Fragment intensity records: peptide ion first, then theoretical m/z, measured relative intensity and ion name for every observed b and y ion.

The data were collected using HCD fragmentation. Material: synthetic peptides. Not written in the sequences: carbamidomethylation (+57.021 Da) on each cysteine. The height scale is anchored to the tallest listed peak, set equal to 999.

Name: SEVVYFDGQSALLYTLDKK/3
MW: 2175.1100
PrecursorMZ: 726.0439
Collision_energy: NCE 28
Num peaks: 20
147.1128 60 y1
217.0819 350 b2
275.2078 80 y2
316.1503 330 b3
415.2187 110 b4
578.2820 30 b5
604.3665 60 y5
668.8772 90 y12++
726.3907 999 y13++
767.4298 80 y6
799.9249 390 y14++
880.5139 60 y7
881.4565 729 y15++
930.9907 370 y16++
980.5250 190 y17++
993.5979 80 y8
1064.6350 40 y9
1151.6670 50 y10
1336.7471 40 y12
1451.7740 60 y13

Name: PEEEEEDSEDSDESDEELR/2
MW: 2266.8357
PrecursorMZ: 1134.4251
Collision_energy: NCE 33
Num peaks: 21
175.1190 330 y1
227.1026 939 b2
288.2030 410 y2
356.1452 999 b3
417.2456 240 y3
485.1878 749 b4
546.2882 559 y4
614.2304 519 b5
661.3151 180 y5
743.2730 330 b6
748.3472 589 y6
858.2999 470 b7
877.3898 679 y7
945.3320 70 b8
992.4167 350 y8
1079.4487 949 y9
1189.4015 90 b10
1194.4757 799 y10
1323.5183 320 y11
1410.5503 599 y12
1525.5773 370 y13

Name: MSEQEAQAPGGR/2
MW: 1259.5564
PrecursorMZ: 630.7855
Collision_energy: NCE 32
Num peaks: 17
175.1190 40 y1
219.0798 140 b2
232.1404 20 y2
289.1619 50 y3
348.1224 90 b3
386.2146 999 y4
457.2518 619 y5
476.1810 80 b4
585.3104 420 y6
605.2236 80 b5
656.3475 879 y7
676.2607 30 b6
785.3900 679 y8
875.3564 30 b8
913.4486 350 y9
1042.4912 160 y10
1129.5232 180 y11

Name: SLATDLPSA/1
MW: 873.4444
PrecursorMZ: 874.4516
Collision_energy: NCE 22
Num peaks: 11
272.1605 20 b3
274.1397 350 y3
373.2082 30 b4
387.2238 110 y4
488.2351 180 b5
502.2508 20 y5
601.3192 999 b6
603.2985 60 y6
674.3356 50 y7
698.3719 50 b7
785.4039 40 b8

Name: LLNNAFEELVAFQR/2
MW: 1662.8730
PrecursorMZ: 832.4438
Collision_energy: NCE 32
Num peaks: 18
175.1190 180 y1
227.1754 350 b2
303.1775 190 y2
341.2183 150 b3
450.2459 340 y3
455.2613 80 b4
521.2831 819 y4
526.2984 210 b5
620.3515 430 y5
673.3668 20 b6
733.4355 360 y6
862.4781 430 y7
931.4520 20 b8
991.5208 659 y8
1138.5891 999 y9
1209.6262 330 y10
1323.6692 220 y11
1437.7122 200 y12

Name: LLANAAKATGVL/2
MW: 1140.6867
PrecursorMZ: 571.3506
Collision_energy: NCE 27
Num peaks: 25
132.1019 390 y1
227.1754 999 b2
231.1703 80 y2
288.1918 20 y3
298.2125 190 b3
389.2395 10 y4
412.2554 60 b4
422.7480 10 y9++
456.2691 60 b10++
458.2665 30 y10++
460.2766 10 y5
483.2926 100 b5
505.8033 30 b11++
514.8086 10 y11++
554.3297 40 b6
588.3715 70 y6
659.4086 150 y7
730.4457 100 y8
753.4617 20 b8
844.4887 160 y9
854.5094 30 b9
911.5309 130 b10
915.5258 410 y10
1010.5993 80 b11
1028.6099 30 y11

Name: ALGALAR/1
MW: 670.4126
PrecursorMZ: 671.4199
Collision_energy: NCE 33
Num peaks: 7
175.1190 999 y1
185.1284 170 b2
242.1499 410 b3
246.1561 120 y2
313.1870 879 b4
426.2711 210 b5
497.3082 90 b6

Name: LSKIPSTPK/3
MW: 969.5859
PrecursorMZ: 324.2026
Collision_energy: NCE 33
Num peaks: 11
147.1128 200 y1
201.1234 20 b2
244.1656 999 y2
265.1526 30 y5++
270.1812 190 b5++
329.2183 300 b3
345.2133 170 y3
432.2453 60 y4
442.3024 100 b4
529.2980 579 y5
642.3821 140 y6

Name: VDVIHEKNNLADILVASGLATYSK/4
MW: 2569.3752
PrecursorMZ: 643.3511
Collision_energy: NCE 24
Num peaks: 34
147.1128 33 y1
234.1448 50 y2
314.1711 17 b3
341.6921 50 y6++
370.2029 17 y7++
397.2082 67 y3
413.7189 83 y8++
449.2375 83 y9++
450.2334 17 b12+++
487.9281 17 b13+++
498.2558 166 y4
498.7717 50 y10++
525.6227 67 b14+++
558.6456 83 b15+++
564.3140 33 b5
569.2930 433 y5
581.8144 17 b10++
582.3246 100 b16+++
611.3353 50 b17+++
617.3329 33 b11++
674.8464 233 b12++
682.3770 150 y6
725.3987 17 b21+++
731.3884 666 b13++
739.3985 400 y7
787.9305 999 b14++
824.4429 17 y23+++
826.4305 466 y8
837.4647 433 b15++
872.9832 150 b16++
897.4677 316 y9
916.4993 17 b17++
945.0100 50 b18++
996.5360 83 y10

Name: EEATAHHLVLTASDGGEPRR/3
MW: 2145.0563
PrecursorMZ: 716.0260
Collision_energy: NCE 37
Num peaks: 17
175.1190 532 y1
214.6400 322 y3++
259.0925 210 b2
336.1828 999 y6++
428.2728 290 y3
437.2123 113 y8++
472.7309 97 y9++
579.7968 145 y11++
629.3309 258 y12++
639.2733 145 b6
671.3583 322 y6
685.8730 306 y13++
754.4024 596 y14++
776.3322 97 b7
822.9319 210 y15++
944.4929 145 y18++
988.4847 129 b9

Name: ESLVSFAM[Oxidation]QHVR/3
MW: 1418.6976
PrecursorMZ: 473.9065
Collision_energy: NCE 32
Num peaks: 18
175.1190 280 y1
217.0819 110 b2
274.1874 210 y2
330.1660 40 b3
343.6738 140 y5++
379.1923 539 y6++
411.2463 260 y3
452.7265 480 y7++
496.2426 999 y8++
539.3049 330 y4
545.7767 210 y9++
602.3188 30 y10++
686.3403 250 y5
734.3719 20 b7
757.3774 490 y6
904.4458 80 y7
991.4778 130 y8
1090.5463 10 y9

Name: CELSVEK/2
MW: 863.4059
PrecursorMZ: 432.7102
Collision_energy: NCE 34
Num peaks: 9
147.1128 747 y1
276.1554 873 y2
290.0805 915 b2
375.2238 400 y3
403.1646 252 b3
462.2558 999 y4
490.1966 74 b4
575.3399 831 y5
704.3825 231 y6

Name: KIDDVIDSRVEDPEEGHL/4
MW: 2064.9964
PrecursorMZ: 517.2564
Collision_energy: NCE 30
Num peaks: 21
132.1019 314 y1
242.1863 174 b2
269.1608 221 y2
326.1823 174 y3
341.1638 395 y6++
357.2133 93 b3
424.2261 23 b11+++
455.2249 488 y4
472.2402 418 b4
521.7800 35 b9++
571.3086 999 b5
584.2675 139 y5
634.2993 290 y11++
635.8355 116 b11++
681.3203 267 y6
691.8127 918 y12++
693.3490 918 b12++
741.8754 105 b13++
748.3548 128 y13++
799.4196 58 b7
806.3967 35 b14++

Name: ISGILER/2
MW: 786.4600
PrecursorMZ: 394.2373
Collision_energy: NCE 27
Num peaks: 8
175.1190 70 y1
201.1234 130 b2
258.1448 30 b3
304.1616 20 y2
417.2456 120 y3
530.3297 20 y4
587.3511 549 y5
674.3832 999 y6